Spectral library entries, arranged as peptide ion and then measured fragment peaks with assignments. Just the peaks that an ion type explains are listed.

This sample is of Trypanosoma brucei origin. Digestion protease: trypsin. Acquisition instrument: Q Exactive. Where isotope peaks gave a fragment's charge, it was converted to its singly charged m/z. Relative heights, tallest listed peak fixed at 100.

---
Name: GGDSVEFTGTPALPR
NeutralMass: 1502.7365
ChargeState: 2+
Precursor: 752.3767
mass_to_charge: [102.055, 120.081, 157.134, 175.119, 185.128, 187.107, 229.119, 272.171, 299.098, 317.109, 385.258, 398.165, 553.345, 654.393, 711.411, 812.461, 959.534, 1088.579]
int: [16, 49, 84, 33, 30, 14, 6, 29, 26, 7, 10, 6, 42, 11, 73, 100, 88, 86]
ion: ["Imm-E", "Imm-F", "internal AL-CO", "y1", "internal AL", "internal SV", "internal VE", "y2", "b4-H2O", "b4", "y3", "b5-H2O", "y5", "y6", "y7", "y8", "y9", "y10"]
Certainty: confident